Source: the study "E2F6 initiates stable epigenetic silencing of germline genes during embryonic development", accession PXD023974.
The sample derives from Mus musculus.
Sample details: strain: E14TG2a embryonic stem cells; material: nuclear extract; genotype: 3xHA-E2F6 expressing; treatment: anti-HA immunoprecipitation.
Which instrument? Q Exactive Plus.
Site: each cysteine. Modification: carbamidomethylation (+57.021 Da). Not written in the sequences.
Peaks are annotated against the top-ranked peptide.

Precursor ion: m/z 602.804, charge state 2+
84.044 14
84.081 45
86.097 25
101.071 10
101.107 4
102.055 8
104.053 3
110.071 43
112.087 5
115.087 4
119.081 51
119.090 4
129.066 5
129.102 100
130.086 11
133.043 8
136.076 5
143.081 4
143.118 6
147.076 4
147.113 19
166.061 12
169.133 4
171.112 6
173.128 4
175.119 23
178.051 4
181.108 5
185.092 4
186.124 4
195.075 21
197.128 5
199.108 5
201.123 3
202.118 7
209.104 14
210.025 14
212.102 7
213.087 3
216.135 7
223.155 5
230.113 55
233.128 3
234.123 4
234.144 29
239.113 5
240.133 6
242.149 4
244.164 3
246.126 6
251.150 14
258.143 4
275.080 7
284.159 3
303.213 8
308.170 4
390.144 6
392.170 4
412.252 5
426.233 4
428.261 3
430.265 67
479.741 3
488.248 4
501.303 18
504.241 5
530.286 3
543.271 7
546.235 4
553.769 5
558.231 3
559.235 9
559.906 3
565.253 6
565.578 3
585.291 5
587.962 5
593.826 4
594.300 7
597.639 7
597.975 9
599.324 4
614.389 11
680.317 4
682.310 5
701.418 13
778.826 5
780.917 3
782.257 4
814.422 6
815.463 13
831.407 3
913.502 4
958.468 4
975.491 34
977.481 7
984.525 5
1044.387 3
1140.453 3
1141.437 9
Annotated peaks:
- y1 +K, 147.11
- y2 +S, 234.14
- y4 +PV, 430.27
- y5 +A, 501.30
- y6 +L, 614.39
- y7 +S, 701.42
- y8 +N, 815.46
- y9 +C, 975.49
- y9++, 488.25
- b2 +TQ, 230.11
- b3 +C, 390.14
- y1-H2O, 129.10
- y1-NH3, 130.09
- y2-H2O, 216.14
- y4-H2O, 412.25
- y5-H2O++, 242.15
- y9-NH3, 958.47
- y9-NH3++, 479.74
- y10-H2O++, 543.27
- b2-H2O, 212.10
- b2-NH3, 213.09
- a2, 202.12
- int. PVS, 284.16
- Imm-Q-NH3, 84.04
- Imm-K-NH3, 84.08
- Imm-L/I, 86.10
- Imm-Q, 101.07
- Imm-K, 101.11
- Imm-C(cam), 133.04
Top hit: TQCNSLAPVSK (99%)
Modifications: only the fixed ones
Formula: C49H85N15O18S
Calculated mass: 1203.5918 Da
Share of listed intensity explained: 52%
Protein: Proline-rich protein 14 (Prr14, Q7TPN9)
Position in protein: 344-354
Precursor neutral mass: 1203.593 Da
Residues the ladder does not order: T1-Q2, P8-V9